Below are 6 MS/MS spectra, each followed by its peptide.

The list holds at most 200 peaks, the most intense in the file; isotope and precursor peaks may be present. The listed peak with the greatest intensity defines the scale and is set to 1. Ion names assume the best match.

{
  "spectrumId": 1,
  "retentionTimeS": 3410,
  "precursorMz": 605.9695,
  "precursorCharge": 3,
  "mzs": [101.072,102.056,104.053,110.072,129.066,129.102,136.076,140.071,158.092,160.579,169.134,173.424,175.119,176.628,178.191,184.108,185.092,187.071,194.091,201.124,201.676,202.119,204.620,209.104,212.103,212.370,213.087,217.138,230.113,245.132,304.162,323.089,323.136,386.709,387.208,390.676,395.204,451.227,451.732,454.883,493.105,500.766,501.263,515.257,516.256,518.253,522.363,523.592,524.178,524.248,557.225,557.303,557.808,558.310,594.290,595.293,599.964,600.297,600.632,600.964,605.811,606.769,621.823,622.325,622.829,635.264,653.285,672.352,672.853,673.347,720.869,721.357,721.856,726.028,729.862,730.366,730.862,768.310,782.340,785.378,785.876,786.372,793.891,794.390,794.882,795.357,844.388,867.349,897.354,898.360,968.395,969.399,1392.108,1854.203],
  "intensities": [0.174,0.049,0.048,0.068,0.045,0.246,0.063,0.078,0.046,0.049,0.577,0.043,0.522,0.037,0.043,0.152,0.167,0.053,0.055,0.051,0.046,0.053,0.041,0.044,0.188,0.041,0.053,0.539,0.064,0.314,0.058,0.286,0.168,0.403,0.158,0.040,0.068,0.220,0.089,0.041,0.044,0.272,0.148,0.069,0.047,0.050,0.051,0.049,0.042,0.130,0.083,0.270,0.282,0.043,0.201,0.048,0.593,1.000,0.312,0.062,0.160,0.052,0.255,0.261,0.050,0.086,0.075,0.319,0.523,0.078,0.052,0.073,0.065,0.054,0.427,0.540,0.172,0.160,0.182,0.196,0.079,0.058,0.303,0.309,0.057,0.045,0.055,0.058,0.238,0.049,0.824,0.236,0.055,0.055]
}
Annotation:
y1 +R 175.12
y5 515.26
y7^2 +TR 386.71
y8^2 +E 451.23
y9^2 +V 500.77
y10^2 +L 557.30
y11^2 +E 621.82
y12^2 +T 672.35
y13^2 +D 729.86
y14^2 +Q 793.89
b2 +QT 230.11
y1-17 158.09
y13-17^2 721.36
y14-17^2 785.38
b2-18 212.10
b2-17 213.09
b5-17 557.23
a1 101.07
a2 202.12
p-18^3 599.96
p-17^3 600.30
internal AG 129.07
imm(E) 102.06
y7^2 isotope 387.21
y8^2 isotope 451.73
y5 isotope 516.26
y10^2 isotope 557.81
y10^2 2nd isotope 558.31
p-17^3 isotope 600.63
p-17^3 2nd isotope 600.96
y11^2 isotope 622.33
y11^2 2nd isotope 622.83
y12^2 isotope 672.85
y13-17^2 isotope 721.86
y13^2 isotope 730.37
y13^2 2nd isotope 730.86
y14-17^2 isotope 785.88
y14-17^2 2nd isotope 786.37
y14^2 isotope 794.39
Likeliest peptide: QTQDTELVETRPAGDR
Estimated probability: 99%

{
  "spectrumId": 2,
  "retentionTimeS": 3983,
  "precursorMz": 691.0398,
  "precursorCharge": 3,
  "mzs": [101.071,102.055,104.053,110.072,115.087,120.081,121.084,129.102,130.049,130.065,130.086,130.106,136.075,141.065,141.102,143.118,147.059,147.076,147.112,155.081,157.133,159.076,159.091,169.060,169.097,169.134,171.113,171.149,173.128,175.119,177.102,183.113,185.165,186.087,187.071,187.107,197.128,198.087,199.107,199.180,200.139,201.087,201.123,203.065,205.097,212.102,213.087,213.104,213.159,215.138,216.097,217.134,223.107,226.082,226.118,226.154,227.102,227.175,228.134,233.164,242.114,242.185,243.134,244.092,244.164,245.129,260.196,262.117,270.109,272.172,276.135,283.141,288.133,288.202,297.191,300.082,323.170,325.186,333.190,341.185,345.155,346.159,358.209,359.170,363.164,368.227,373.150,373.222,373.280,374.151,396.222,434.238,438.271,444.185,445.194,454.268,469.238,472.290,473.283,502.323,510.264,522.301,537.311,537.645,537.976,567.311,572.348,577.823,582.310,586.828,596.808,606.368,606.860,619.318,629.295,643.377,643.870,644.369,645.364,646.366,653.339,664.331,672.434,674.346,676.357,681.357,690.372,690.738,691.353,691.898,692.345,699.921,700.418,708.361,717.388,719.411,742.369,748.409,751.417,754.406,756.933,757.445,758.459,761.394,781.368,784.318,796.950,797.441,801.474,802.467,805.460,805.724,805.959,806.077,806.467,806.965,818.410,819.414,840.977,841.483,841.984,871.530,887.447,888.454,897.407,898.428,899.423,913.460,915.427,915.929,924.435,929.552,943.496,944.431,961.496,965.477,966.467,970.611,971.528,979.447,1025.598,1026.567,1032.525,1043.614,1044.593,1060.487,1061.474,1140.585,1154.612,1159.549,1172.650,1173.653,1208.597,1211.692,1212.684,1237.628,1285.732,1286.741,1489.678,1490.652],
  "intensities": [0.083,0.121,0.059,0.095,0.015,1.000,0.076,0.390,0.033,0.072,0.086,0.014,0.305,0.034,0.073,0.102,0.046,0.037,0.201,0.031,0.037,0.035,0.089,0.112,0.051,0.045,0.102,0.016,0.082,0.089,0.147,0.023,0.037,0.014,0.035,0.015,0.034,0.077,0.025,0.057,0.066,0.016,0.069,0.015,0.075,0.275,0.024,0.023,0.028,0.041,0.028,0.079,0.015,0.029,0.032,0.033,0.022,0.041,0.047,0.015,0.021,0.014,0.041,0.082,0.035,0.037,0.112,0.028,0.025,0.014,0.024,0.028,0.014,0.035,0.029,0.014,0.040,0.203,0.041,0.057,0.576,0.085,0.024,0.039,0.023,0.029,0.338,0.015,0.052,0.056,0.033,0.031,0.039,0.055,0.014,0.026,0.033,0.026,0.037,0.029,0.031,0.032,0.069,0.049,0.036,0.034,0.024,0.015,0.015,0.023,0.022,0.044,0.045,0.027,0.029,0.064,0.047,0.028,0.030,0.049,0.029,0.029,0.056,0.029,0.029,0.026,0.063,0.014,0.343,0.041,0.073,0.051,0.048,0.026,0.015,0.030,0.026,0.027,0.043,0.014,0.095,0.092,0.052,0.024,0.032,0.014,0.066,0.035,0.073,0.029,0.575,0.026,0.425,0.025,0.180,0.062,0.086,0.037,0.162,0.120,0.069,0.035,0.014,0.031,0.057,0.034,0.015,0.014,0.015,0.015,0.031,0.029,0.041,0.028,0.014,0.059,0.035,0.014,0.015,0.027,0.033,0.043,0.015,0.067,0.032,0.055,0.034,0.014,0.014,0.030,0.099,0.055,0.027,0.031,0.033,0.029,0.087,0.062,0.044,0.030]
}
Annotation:
y1 +K 147.11
y2 +L 260.20
y3 +L 373.28
y4 +E 502.32
y7 +EGL 801.47
y9 +NK 1043.61
y10 +E 1172.65
y10^2 586.83
y11 +L 1285.73
y13^2 +NI 756.93
y14^2 +P 805.46
y15^2 +A 840.98
y18^2 +GGF 971.53
b2 +EG 187.07
b3 +G 244.09
y1-18 129.10
y1-17 130.09
y2-18 242.19
y9-18 1025.60
y10-18^2 577.82
y14-17^2 796.95
b2-18 169.06
b3-18 226.08
b4-18 373.15
b5-18 444.19
a1 102.06
a2 159.08
a3 216.10
internal AP-28 141.10
internal GL-28 143.12
internal AP 169.10
internal GL 171.11
internal GF-28 177.10
internal IL-28 199.18
internal NI-28 200.14
internal GF 205.10
internal PN 212.10
internal LE-28 215.14
internal IL 227.18
internal NI 228.13
internal LE 243.13
internal GGF 262.12
internal GFA 276.14
internal APN 283.14
internal PNI 325.19
internal APNI 396.22
internal PNIL 438.27
internal PNILE 567.31
internal PNILEN 681.36
imm(F) 120.08
imm(F) isotope 121.08
internal PN isotope 213.10
b4-18 isotope 374.15
y14^2 isotope 805.96
y14^2 2nd isotope 806.47
y14^2 3rd isotope 806.97
y15^2 isotope 841.48
y15^2 2nd isotope 841.98
y10 isotope 1173.65
y11 isotope 1286.74
Likeliest peptide: EGGFAPNILENKEGLELLK
Estimated probability: 99%

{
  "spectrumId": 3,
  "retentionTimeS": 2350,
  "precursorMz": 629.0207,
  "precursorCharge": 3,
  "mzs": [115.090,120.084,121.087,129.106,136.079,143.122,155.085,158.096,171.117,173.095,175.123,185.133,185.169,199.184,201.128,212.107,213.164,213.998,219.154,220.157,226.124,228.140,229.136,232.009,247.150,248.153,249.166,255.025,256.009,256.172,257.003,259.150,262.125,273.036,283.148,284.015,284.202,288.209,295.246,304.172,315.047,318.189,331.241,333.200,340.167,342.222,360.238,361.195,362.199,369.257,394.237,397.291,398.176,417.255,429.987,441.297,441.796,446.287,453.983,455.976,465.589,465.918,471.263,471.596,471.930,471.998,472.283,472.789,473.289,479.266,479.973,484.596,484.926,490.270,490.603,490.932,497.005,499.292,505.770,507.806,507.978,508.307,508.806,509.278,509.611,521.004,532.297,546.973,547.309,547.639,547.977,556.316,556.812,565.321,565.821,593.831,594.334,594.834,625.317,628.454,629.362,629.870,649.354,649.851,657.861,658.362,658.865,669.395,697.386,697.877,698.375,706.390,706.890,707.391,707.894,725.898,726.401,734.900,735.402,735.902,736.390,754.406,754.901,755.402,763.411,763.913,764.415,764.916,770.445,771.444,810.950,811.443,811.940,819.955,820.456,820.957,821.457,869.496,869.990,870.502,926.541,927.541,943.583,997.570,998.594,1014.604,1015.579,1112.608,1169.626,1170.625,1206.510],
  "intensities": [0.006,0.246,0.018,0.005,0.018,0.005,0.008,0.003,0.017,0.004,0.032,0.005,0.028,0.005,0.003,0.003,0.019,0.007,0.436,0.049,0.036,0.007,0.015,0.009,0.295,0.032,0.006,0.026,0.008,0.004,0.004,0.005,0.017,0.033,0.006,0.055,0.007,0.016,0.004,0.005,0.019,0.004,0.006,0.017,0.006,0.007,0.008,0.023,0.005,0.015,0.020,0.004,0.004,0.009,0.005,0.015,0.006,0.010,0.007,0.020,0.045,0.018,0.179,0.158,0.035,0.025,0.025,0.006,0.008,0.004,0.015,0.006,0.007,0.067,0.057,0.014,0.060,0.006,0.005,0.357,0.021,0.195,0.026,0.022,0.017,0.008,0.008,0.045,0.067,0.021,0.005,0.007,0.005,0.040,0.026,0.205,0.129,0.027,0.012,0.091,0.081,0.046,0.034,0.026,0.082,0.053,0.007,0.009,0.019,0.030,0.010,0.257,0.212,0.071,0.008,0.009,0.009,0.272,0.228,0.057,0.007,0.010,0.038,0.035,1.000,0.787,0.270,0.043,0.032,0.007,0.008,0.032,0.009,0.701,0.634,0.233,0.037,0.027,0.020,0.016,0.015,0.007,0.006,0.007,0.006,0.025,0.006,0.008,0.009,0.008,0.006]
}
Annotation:
y13^2 657.86
y14^2 +P 706.39
y15^2 +G 734.90
y16^2 +G 763.41
y16^3 509.28
y17^2 +I 819.96
y17^3 546.97
y18^2 +V 869.50
y11-17^2 556.32
y13-17^2 649.35
y14-18^2 697.39
y14-17^2 697.88
y15-18^2 725.90
y16-18^2 754.41
y16-17^2 754.90
y17-18^2 810.95
y17-17^2 811.44
internal GRK 342.22
y16^3 isotope 509.61
y17^3 isotope 547.31
y17^3 2nd isotope 547.64
y17^3 3rd isotope 547.98
y13-17^2 isotope 649.85
y13^2 isotope 658.36
y13^2 2nd isotope 658.87
y14-17^2 isotope 698.38
y14^2 isotope 706.89
y14^2 2nd isotope 707.39
y14^2 3rd isotope 707.89
y15-18^2 isotope 726.40
y15^2 isotope 735.40
y15^2 2nd isotope 735.90
y16-17^2 isotope 755.40
y16^2 isotope 763.91
y16^2 2nd isotope 764.42
y16^2 3rd isotope 764.92
y17-17^2 isotope 811.94
y17^2 isotope 820.46
y17^2 2nd isotope 820.96
y17^2 3rd isotope 821.46
Likeliest peptide: FVIGGPQ(+0.98)GDAGVTGRKIIV
Estimated probability: 90%

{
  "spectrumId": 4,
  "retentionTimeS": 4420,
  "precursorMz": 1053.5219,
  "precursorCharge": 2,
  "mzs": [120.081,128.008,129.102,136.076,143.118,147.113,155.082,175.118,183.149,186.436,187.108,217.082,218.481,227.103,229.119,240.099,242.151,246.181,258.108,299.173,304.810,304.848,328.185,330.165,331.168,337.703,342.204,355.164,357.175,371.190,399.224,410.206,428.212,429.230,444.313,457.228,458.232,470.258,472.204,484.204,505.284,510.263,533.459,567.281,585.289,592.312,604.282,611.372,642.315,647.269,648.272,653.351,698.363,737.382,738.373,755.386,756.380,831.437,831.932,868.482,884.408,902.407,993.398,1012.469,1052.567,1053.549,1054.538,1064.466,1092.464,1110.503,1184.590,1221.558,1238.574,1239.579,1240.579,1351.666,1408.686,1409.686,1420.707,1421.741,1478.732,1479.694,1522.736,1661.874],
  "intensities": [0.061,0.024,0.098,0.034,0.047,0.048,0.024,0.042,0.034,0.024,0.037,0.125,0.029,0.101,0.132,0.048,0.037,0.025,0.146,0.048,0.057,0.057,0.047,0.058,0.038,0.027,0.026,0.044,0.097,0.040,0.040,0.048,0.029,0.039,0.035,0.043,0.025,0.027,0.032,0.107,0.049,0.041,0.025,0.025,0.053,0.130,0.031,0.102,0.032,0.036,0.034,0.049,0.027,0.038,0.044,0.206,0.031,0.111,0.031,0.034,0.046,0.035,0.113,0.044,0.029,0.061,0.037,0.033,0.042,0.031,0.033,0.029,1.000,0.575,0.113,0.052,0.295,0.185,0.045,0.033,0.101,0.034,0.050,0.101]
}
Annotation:
y1 +K 147.11
y2 +V 246.18
y4 +C(+57.02)V 505.28
y5 +S 592.31
y7 +EY 884.41
y8 +Q 1012.47
y10 +PE 1238.57
y12 +GI 1408.69
b2 +LD 229.12
b3 +V 328.19
b4 +E 457.23
b5 +Q 585.29
b6 +L 698.36
b7 +G 755.39
b8 +I 868.48
b12 1351.67
y1-18 129.10
y10-17 1221.56
b5-18 567.28
b7-18 737.38
b7-17 738.37
internal PE 227.10
internal EQ-18 240.10
internal QL 242.15
internal EQ 258.11
internal QLG 299.17
internal VEQ 357.18
internal EQL 371.19
internal EQLG 428.21
internal VEQL 470.26
internal DVEQ 472.20
internal PEQE 484.20
internal PEQEY 647.27
imm(Y) 136.08
b4 isotope 458.23
y10 isotope 1239.58
y10 2nd isotope 1240.58
y12 isotope 1409.69
Likeliest peptide: LDVEQLGIPEQEYSC(+57.02)VVK
Estimated probability: 99%

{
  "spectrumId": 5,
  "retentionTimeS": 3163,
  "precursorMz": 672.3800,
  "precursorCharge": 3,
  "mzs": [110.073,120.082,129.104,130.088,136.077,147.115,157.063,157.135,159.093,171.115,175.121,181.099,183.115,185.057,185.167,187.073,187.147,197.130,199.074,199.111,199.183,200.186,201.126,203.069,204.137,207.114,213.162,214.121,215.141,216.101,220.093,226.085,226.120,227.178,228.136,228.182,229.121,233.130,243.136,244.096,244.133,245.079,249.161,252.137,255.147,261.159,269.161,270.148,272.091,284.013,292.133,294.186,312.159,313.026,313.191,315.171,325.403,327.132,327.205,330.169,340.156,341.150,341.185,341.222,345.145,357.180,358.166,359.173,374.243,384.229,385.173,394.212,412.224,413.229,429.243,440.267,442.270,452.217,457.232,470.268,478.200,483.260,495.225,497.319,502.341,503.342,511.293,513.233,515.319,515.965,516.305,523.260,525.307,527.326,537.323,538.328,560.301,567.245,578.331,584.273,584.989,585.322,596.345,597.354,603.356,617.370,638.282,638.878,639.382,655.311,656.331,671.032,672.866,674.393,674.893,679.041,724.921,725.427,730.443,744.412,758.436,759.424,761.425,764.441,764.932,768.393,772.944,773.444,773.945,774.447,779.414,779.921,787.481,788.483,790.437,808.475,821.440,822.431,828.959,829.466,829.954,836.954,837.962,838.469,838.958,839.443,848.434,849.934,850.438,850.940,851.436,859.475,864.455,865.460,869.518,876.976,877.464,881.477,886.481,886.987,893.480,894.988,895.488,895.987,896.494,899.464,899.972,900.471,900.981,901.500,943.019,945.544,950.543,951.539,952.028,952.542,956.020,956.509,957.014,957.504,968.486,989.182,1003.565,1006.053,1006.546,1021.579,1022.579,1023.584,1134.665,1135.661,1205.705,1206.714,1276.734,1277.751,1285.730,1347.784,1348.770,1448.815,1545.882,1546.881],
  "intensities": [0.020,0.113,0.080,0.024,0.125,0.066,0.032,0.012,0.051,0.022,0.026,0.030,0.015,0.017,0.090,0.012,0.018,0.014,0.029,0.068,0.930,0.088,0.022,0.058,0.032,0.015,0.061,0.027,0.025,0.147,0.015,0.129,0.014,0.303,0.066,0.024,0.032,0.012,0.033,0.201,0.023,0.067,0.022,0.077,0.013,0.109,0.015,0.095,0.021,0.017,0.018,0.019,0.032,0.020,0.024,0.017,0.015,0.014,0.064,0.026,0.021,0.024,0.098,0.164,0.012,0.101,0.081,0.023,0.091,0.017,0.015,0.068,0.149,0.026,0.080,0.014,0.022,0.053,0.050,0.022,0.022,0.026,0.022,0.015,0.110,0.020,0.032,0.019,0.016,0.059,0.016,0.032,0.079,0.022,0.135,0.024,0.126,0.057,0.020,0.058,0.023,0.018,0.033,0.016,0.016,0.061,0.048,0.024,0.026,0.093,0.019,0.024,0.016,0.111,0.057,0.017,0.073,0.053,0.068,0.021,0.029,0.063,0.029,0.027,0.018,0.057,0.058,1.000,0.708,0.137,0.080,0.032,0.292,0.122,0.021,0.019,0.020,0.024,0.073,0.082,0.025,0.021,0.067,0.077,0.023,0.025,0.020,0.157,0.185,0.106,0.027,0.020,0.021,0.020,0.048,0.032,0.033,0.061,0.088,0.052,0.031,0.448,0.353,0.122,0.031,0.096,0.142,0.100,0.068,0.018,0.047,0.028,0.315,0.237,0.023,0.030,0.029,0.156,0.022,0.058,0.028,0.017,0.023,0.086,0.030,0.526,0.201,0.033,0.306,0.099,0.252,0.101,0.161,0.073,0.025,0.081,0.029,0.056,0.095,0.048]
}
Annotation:
y4 374.24
y5 +K 502.34
y6 +D 617.37
y8 +GL 787.48
y9 +Y 950.54
y10 +A 1021.58
y10^2 511.29
y11 +I 1134.67
y12 +A 1205.71
y12^2 603.36
y13 +A 1276.73
y13^2 638.88
y14 +A 1347.78
y14^2 674.39
y15 +T 1448.82
y15^2 724.92
y16 +P 1545.88
y16^2 773.44
y17^2 +E 837.96
y18^2 +N 894.99
b2 +II 227.18
b3 +N 341.22
b4 +E 470.27
b9 881.48
y3-18 228.14
y10-18 1003.57
y16-18^2 764.44
y16-17^2 764.93
y17-18^2 828.96
y18-17^2 886.48
y19-17^2 943.02
b9-17 864.46
a2 199.18
a4 442.27
internal GL 171.12
internal PT-18 181.10
internal PT 199.11
internal LD-28 201.13
internal AAA 214.12
internal NE-28 216.10
internal NE-18 226.09
internal LD 229.12
internal NE 244.10
internal DK 244.13
internal PTA-18 252.14
internal PTA 270.15
internal AYG 292.13
internal TAAA 315.17
internal AAAI 327.21
internal NEP 341.15
internal PTAA 341.19
internal INE 357.18
internal PTAAA 412.22
internal PTAAAI 525.31
imm(Y) 136.08
a2 isotope 200.19
b2 isotope 228.18
internal PTAAA isotope 413.23
y5 isotope 503.34
y13^2 isotope 639.38
y14^2 isotope 674.89
y15^2 isotope 725.43
y16^2 isotope 773.95
y16^2 2nd isotope 774.45
y8 isotope 788.48
y17-18^2 isotope 829.47
y17^2 isotope 838.47
b9-17 isotope 865.46
y18-17^2 isotope 886.99
y18^2 isotope 895.49
y18^2 2nd isotope 895.99
y18^2 3rd isotope 896.49
y9 isotope 951.54
y9 2nd isotope 952.54
y10 isotope 1022.58
y10 2nd isotope 1023.58
y11 isotope 1135.66
y12 isotope 1206.71
y16 isotope 1546.88
Likeliest peptide: IINEPTAAAIAYGLDKKVGA
Estimated probability: 99%

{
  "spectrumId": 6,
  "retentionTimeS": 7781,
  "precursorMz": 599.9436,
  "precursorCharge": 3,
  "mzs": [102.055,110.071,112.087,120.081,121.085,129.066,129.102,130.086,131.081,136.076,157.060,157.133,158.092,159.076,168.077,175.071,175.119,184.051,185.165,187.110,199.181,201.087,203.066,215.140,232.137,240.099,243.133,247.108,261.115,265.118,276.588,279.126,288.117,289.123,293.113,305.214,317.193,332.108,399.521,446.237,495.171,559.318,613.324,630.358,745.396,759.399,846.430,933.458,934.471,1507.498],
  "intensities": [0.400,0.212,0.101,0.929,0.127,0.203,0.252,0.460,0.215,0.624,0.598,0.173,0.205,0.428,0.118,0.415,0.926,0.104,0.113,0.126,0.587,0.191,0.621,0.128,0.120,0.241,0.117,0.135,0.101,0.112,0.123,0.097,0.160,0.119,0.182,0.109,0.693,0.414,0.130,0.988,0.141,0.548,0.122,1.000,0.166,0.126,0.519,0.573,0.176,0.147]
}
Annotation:
y1 +R 175.12
y3 +AA 317.19
y4 +E 446.24
y5 +L 559.32
y6 +A 630.36
y7 +E 759.40
y8 +S 846.43
y9 +S 933.46
b2 +SD 203.07
b3 +E 332.11
b4 +Y 495.17
y1-17 158.09
y6-17 613.32
a2 175.07
internal EA 201.09
internal LE-28 215.14
internal LE 243.13
internal EY-28 265.12
internal SEA 288.12
internal EY 293.11
imm(E) 102.06
imm(R-17) 112.09
imm(Y) 136.08
Likeliest peptide: SDEYEQLSSEALEAAR
Estimated probability: 99%

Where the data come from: The sample was prepared from Homo sapiens. The method of fragmentation was HCD.